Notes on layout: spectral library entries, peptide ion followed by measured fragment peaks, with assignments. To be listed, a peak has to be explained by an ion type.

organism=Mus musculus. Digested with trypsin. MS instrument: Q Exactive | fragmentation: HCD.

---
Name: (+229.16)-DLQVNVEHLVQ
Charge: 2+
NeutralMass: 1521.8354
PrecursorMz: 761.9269
mzs: [110.072,1027.563,586.340,799.452,582.814,685.408,898.521,345.197,230.170,251.151,267.109,458.282,147.077,249.098,223.156,214.119,1010.536,870.526,999.566,574.304,639.859,380.193,239.114,639.356,430.287,657.411,558.345,771.457,186.124,229.119,102.056,366.178,362.182,348.167,350.219,496.288,246.145,343.162,480.222]
intensities: [100,45,38,32,24,22,19,13,13,12,11,10,10,9,8,8,5,5,5,4,4,3,3,3,3,3,3,3,2,2,2,2,2,2,2,2,2,1,1]
ann: ["imm H","b7","b3","b5","b8++","b4","b6","b1","whole tag","int HL","int EH","b2","y1","int EH-H2O","int HL-CO","int VN","b7-NH3","a6","a7","b8-NH3++","b9++ isotope","int EHL","int EH-CO","b9++","a2","a4","a3","a5","int VN-CO","y2-NH3","imm E","int VEH","int EHL-H2O","int VEH-H2O","int HLV","y4","y2","int NVE","int NVEH"]
Match confidence: 0.99

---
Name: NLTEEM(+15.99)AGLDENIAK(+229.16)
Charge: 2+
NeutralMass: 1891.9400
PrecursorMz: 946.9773
mzs: [447.313,376.275,200.139,230.170,228.134,918.509,311.171,674.439,560.397,803.481,231.097,1088.614,211.108,388.117,213.087,259.075,360.140,203.103,1159.652,277.085,219.080,1031.594,785.470,329.182,440.214,342.129,312.155,259.092,241.082,1242.687,276.101,406.128,244.093,245.077,357.176,215.139,901.486,569.259,657.412,197.128,359.119,191.085,359.248,507.176]
intensities: [100,79,47,45,37,30,30,26,23,21,20,20,20,18,14,13,11,10,10,9,9,8,8,7,7,7,6,6,6,4,4,4,4,4,4,3,3,3,3,3,3,3,3,2]
ann: ["y2","y1","a2","whole tag","b2","y6","b3-H2O","y4","y3","y5","int TE","y8","b2-NH3","int EEM(+15.99)-H2O","int TE-H2O","int EM(+15.99)-H2O","int TEE","int TE-CO","y9","int EM(+15.99)","int M(+15.99)A","y7","y5-H2O","b3","b4-H2O","int TEE-H2O","b3-NH3","int EE","int EE-H2O","y10-CH4SO","int M(+15.99)AG","int EEM(+15.99)","int EN","int DE","int ENI","int LT","y6-NH3","b5-H2O","y4-NH3","int LT-H2O","int DEN","int M(+15.99)A-CO","y1-NH3","int TEEM(+15.99)"]
Match confidence: 0.99